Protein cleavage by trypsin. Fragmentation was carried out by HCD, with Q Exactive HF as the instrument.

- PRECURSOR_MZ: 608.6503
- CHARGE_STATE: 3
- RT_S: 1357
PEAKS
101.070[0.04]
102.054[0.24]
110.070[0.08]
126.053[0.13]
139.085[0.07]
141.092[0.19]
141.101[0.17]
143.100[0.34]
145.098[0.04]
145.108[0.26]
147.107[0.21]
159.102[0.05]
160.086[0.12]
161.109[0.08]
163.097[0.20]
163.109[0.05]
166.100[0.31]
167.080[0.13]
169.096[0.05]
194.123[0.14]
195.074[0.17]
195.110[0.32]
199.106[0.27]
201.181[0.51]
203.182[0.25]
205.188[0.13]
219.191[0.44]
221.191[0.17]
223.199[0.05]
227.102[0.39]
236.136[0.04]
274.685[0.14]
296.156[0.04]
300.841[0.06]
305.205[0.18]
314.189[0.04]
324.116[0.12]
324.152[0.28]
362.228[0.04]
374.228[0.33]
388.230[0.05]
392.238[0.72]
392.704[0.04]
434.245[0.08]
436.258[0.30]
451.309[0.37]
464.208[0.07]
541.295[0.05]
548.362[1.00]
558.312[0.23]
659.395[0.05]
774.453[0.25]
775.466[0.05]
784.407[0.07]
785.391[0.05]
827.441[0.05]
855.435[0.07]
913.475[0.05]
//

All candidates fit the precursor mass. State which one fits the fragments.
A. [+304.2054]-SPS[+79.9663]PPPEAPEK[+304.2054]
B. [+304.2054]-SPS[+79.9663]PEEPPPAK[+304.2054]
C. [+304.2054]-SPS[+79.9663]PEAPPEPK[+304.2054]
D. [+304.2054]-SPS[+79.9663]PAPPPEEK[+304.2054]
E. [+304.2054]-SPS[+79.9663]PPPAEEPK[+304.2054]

Candidate C.

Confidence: 98%
Peak labels:
  102.054 E immonium
  274.685 y2^2
  305.205 whole tag
  324.152 internal PPE
  392.238 b1
  436.258 y5^2
  451.309 y1
  548.362 y2
  558.312 b3-98
  659.395 y3-18
  774.453 y4
  784.407 b5-98
  855.435 b6-98